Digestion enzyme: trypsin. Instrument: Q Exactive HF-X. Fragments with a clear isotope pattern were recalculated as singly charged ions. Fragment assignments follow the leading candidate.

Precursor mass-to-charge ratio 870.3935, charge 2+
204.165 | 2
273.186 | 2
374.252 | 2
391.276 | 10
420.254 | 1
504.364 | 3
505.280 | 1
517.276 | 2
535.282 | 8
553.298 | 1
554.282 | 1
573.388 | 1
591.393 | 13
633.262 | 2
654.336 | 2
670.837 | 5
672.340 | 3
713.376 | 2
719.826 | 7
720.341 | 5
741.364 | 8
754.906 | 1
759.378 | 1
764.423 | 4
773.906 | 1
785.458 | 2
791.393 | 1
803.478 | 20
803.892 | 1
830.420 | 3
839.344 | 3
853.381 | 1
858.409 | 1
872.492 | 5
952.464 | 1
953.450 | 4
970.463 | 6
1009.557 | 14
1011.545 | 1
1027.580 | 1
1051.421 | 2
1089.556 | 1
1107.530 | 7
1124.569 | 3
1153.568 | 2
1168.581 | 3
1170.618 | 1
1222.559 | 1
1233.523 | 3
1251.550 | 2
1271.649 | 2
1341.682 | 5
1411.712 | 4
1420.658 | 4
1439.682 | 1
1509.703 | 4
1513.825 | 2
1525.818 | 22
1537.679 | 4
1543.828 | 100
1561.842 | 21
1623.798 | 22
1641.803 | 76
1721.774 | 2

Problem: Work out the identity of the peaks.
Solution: y7 803.478; y9-98 1009.557; y5 591.393; y3 391.276; b5-98 535.282; y12-98^2+ 719.826; y9 1107.530; y8 970.463; y8-98 872.492; y8-17 953.450; b6-98 672.340; y4 504.364; b7-98 839.344; b5 633.262; b9-98 1051.421; b2 204.165; y11-98 1271.649; y7-18 785.458; y3-17 374.252; b3-98 273.186; b11-98 1251.550; y9-98^2+ 505.280; y8-18 952.464; b4-98 420.254; y5-18 573.388; y10 1222.559

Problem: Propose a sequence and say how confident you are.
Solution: K[Label:2H(4)]AS[Phospho]FDHS[Phospho]PDSLPLR[Label:13C(6)] (99%)